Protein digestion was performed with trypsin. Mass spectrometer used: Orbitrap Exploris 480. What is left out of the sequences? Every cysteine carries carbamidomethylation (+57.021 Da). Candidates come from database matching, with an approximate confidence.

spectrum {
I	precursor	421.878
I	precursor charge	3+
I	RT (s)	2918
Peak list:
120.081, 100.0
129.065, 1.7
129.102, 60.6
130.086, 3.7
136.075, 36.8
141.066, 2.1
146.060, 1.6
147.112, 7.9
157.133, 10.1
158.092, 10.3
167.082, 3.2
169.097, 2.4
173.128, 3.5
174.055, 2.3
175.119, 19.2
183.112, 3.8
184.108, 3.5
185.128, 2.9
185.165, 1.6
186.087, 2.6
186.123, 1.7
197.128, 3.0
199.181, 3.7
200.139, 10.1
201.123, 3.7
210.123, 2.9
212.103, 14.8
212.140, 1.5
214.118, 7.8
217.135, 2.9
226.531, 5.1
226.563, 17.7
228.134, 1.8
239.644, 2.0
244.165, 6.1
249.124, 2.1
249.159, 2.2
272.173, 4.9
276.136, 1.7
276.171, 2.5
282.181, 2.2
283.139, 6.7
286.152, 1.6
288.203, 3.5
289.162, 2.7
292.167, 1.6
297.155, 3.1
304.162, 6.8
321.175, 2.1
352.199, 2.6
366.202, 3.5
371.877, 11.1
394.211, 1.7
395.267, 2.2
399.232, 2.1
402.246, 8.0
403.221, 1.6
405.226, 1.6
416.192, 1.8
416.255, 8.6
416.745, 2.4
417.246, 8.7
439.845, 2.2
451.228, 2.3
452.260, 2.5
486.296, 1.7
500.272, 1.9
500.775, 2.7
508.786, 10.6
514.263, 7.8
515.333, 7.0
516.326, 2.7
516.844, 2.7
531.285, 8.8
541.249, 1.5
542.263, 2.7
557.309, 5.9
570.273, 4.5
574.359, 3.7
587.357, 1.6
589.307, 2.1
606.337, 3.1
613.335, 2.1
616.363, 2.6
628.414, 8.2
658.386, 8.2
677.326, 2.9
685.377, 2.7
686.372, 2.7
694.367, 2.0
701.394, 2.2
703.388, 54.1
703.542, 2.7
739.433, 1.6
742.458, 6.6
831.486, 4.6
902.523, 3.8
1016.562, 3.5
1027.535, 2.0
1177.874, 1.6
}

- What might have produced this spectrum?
  M(ox)KFFYNLER (confidence 99%)

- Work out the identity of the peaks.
  120.08 -> imm. F, 136.08 -> imm. Y, 175.12 -> y(1), 212.10 -> b(3) 2+, 158.09 -> y(1)-NH3, 531.29 -> y(4), 417.25 -> y(3), 514.26 -> y(4)-NH3, 304.16 -> y(2), 570.27 -> b(4), 677.33 -> y(5)-NH3, 399.23 -> y(3)-H2O, 276.14 -> b(2), 286.15 -> y(2)-H2O, 212.14 -> b(2)-CH4SO

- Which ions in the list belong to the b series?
  b2, b3 and b4.